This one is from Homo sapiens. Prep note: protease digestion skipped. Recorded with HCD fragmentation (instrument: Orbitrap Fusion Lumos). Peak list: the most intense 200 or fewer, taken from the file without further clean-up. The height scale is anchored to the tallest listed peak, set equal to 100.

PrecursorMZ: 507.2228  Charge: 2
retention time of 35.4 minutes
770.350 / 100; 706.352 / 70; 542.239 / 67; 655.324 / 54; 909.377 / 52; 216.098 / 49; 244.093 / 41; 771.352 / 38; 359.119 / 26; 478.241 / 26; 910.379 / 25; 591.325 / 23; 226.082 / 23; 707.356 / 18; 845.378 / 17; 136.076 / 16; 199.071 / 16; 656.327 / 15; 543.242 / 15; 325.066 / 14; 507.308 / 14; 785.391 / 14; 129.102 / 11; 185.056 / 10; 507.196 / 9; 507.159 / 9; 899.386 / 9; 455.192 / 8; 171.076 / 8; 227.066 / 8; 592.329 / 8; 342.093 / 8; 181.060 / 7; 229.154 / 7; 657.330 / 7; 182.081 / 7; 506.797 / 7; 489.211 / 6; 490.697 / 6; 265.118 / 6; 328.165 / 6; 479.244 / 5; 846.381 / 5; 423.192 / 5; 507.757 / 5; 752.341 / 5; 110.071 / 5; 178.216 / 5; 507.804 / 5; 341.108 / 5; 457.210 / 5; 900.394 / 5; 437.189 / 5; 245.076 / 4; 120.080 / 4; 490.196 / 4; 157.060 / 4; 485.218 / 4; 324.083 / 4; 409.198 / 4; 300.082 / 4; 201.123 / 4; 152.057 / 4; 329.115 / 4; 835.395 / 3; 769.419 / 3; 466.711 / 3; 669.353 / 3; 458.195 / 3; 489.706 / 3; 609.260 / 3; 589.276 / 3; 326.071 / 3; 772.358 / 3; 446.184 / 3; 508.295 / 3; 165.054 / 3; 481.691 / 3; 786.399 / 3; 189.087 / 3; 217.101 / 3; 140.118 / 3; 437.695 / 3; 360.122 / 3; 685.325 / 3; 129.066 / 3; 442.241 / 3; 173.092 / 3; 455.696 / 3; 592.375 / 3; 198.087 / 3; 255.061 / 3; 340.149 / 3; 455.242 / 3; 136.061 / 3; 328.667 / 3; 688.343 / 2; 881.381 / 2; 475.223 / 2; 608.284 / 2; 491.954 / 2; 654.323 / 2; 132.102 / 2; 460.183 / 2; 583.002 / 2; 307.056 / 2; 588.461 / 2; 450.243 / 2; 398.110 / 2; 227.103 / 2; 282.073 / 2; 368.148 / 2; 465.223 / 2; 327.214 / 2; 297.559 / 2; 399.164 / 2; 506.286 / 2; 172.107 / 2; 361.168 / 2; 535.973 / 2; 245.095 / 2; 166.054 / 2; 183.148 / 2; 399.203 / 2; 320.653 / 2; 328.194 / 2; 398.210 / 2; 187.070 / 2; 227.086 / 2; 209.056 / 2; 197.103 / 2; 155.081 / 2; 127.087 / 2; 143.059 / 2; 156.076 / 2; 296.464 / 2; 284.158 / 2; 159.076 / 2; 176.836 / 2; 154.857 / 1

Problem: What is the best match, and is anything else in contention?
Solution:
1. NEDLGRM(ox)Y | firm, 99%

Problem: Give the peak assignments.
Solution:
* 136.08 = immonium Y
* 182.08 = y1
* 216.10 = a2
* 217.10 = a2 13C
* 226.08 = b2-H2O
* 227.07 = b2-NH3
* 227.09 = b2-H2O 13C
* 244.09 = b2
* 245.08 = int ED
* 245.10 = b2 13C
* 265.12 = y2-CH4SO
* 327.21 = int LGR
* 328.17 = y5^2
* 328.67 = y5^2 13C
* 329.12 = y2
* 341.11 = b3-H2O
* 342.09 = b3-NH3
* 359.12 = b3
* 360.12 = b3 13C
* 442.24 = int DLGR
* 475.22 = precursor-CH4SO^2
* 478.24 = y4-CH4SO
* 479.24 = y4-CH4SO 13C
* 485.22 = y3
* 542.24 = y4
* 543.24 = y4 13C
* 591.33 = y5-CH4SO
* 592.33 = y5-CH4SO 13C
* 655.32 = y5
* 656.33 = y5 13C
* 657.33 = a6
* 685.33 = b6
* 706.35 = y6-CH4SO
* 707.36 = y6-CH4SO 13C
* 752.34 = y6-H2O
* 770.35 = y6
* 771.35 = y6 13C
* 772.36 = y6 13C2
* 835.40 = y7-CH4SO
* 881.38 = y7-H2O
* 899.39 = y7
* 900.39 = y7 13C